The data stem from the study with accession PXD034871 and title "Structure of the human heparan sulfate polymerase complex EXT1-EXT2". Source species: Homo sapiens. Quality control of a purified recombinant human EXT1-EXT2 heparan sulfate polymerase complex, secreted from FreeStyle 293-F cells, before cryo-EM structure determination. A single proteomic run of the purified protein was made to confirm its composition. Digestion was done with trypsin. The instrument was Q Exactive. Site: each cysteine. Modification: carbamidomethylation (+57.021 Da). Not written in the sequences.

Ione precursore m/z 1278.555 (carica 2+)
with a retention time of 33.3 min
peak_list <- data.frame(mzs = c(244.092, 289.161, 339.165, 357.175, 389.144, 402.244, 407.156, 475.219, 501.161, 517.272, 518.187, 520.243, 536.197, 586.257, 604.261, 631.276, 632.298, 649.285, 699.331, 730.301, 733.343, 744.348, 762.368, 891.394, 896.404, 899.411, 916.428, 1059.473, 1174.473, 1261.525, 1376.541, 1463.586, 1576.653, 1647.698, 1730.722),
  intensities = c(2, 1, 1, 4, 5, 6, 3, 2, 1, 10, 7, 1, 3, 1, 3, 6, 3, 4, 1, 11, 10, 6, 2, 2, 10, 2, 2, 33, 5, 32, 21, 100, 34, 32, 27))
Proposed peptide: EYNELLM[+15.9949]AISDSDYYTDDINR (prob. 99%)
Formula: C109H162N26O43S; Monoisotopic mass: 2555.1010 Da; Share of listed intensity explained: 86%; From protein: Exostosin-2 (EXT2, Q93063); Organism: Homo sapiens; Residues the ladder does not order: E1-N3, S12-D13, N20-R21
Ion assignments:
244.092	int(NE)
289.161	y2
339.165	int(NEL-H2O)
357.175	int(NEL)
389.144	b3-H2O
402.244	y3
407.156	b3
517.272	y4
518.187	b4-H2O
536.197	b4
631.276	y10^2
632.298	y5
649.285	b5
733.343	y6
744.348	b6-H2O
762.368	b6
891.394	b7-H2O
896.404	y7
1059.473	y8
1261.525	y10
1376.541	y11
1463.586	y12
1576.653	y13
1647.698	y14